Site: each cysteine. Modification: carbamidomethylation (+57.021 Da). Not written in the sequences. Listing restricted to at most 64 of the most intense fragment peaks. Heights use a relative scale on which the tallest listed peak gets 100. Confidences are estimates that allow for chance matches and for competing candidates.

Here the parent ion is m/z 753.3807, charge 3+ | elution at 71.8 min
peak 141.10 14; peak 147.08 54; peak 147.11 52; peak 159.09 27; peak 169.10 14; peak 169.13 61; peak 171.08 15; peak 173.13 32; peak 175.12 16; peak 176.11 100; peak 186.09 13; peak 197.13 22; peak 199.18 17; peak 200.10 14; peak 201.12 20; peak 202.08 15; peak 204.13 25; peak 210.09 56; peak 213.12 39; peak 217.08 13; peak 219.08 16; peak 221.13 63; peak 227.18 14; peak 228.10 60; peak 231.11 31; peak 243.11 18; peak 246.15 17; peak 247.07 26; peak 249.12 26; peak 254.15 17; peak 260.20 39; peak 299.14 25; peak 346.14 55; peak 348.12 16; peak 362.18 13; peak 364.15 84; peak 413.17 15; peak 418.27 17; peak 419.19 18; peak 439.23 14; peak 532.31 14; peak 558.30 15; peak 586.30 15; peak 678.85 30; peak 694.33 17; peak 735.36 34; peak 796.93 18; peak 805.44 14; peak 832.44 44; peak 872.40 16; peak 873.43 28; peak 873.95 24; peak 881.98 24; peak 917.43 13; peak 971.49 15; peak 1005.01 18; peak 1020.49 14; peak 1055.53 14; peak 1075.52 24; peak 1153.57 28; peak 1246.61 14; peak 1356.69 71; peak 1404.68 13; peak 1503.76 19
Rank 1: GSTAPVGGGAFPAISTREPWDGK
Confidence: 0.90
Alternatives: FTDMVATAENRQTFINSAIK picked at isotope +1, 0.05
Different peptides fit this precursor.
Modifications: none | Formula: C100H152N28O32 | Calculated mass: 2257.1127 Da | Share of listed intensity explained: 24% | Precursor neutral mass: 2257.120 Da | Residues whose order the peaks leave open: G1-A4, P5-V6, G7-A10, P12-I14, S15-D21
Peak labels (top candidate):
y1: 147.11
y2: 204.13
y9: 1075.52
y12: 1356.69
y12++: 678.85
y13: 1503.76
y17++: 873.43
y19++: 971.49
b3-H2O: 228.10
b4-H2O: 299.14
internal GGGA: 243.11
internal PVG: 254.15
internal PVGGGA: 439.23
immonium W: 159.09

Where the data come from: Sample from Equus caballus. The digesting enzyme was trypsin. Fragmented using HCD.